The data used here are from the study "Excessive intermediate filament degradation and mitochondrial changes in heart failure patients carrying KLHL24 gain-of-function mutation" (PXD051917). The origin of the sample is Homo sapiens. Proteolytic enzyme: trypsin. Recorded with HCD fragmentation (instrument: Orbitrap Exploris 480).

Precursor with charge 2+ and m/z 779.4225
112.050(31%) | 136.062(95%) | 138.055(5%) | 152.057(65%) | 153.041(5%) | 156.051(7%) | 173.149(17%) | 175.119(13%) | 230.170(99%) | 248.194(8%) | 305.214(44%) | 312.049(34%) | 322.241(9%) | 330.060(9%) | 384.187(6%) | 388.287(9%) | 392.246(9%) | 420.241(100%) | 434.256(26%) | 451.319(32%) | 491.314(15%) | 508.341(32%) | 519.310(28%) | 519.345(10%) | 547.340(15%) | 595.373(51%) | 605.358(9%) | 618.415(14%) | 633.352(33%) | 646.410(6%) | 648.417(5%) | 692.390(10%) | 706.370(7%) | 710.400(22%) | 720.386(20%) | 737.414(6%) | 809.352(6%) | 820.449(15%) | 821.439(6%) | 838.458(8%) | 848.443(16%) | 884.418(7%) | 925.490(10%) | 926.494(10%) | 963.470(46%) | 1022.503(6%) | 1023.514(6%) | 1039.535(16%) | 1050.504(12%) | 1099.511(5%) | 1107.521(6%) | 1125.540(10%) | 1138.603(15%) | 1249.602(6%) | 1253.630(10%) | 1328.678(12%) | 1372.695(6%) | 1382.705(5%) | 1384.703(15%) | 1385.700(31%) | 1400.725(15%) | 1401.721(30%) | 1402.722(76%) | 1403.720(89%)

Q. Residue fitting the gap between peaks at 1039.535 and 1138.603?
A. The interval measures 99.068 and matches valine (V), residue mass 99.068.

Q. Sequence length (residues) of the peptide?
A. 9 residues.

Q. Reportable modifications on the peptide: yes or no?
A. Modified: yes (a TMTpro tag on the N-terminus and a TMTpro tag on K9).

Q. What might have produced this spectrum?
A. [+304.2071]-DVNSQDSGK[+304.2071], 99%

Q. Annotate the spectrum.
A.
- 305.214: whole tag
- 392.246: a1
- 420.241: b1
- 451.319: y1
- 491.314: a2
- 508.341: y2
- 519.310: b2
- 595.373: y3
- 605.358: a3
- 633.352: b3
- 692.390: y4-H2O
- 710.400: y4
- 720.386: b4
- 820.449: y5-H2O
- 821.439: y5-NH3
- 838.458: y5
- 848.443: b5
- 925.490: y6
- 926.494: y6 M+1
- 963.470: b6
- 1022.503: y7-NH3
- 1023.514: y7-NH3 M+1
- 1039.535: y7
- 1050.504: b7
- 1107.521: b8
- 1138.603: y8

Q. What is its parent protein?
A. Isoform 6 of Titin (TTN, Q8WZ42-6), residues 4220 to 4228.

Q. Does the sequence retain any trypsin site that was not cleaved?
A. There are none.

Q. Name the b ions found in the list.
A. b1, b2, b3, b4, b5, b6, b7 and b8.